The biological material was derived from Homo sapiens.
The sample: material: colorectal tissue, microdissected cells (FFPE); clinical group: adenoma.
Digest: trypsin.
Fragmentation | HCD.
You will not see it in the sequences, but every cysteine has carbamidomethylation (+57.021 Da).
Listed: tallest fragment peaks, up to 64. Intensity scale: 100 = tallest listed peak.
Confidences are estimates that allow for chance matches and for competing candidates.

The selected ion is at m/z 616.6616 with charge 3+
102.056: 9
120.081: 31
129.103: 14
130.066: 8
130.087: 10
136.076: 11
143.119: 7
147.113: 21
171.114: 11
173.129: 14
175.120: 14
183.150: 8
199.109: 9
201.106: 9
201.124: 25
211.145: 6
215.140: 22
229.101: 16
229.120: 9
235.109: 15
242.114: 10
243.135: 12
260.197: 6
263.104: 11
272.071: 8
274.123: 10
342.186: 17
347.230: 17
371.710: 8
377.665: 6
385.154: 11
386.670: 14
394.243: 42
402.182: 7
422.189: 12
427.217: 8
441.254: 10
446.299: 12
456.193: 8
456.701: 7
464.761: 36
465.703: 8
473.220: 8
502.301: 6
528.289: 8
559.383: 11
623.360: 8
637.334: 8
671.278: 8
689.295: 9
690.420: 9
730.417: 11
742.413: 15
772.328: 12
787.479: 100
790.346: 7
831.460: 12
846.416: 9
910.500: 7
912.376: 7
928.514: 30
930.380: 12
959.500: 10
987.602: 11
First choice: QCIASETASLPMIVSIK, probability 99%
Modifications: only the fixed ones; Molecular formula: C79H138N20O26S2; Protein match: Left-right determination factor 2 (LEFTY2, O00292); Organism: Homo sapiens; Measured neutral mass: 1846.963 Da; Stretches of unproven order: Q1-I3, S5-E6, S9-L10
Peak identities: y7 at 787.479, y7(2+) at 394.243, y4-NH3(2+) at 215.140, y1 at 147.113, int LPM at 342.186, y3 at 347.230, y1-H2O at 129.103, b7-H2O at 772.328, y4 at 446.299, y9 at 987.602, b3-NH3 at 385.154, y5 at 559.383, y1-NH3 at 130.087, int PMIV at 441.254, imm. E at 102.056, b6 at 689.295, y6 at 690.420, b2-NH3 at 272.071, b6-H2O at 671.278, b4-NH3 at 456.193, b4 at 473.220, int PMIVS at 528.289, b3 at 402.182, b7 at 790.346, y2 at 260.197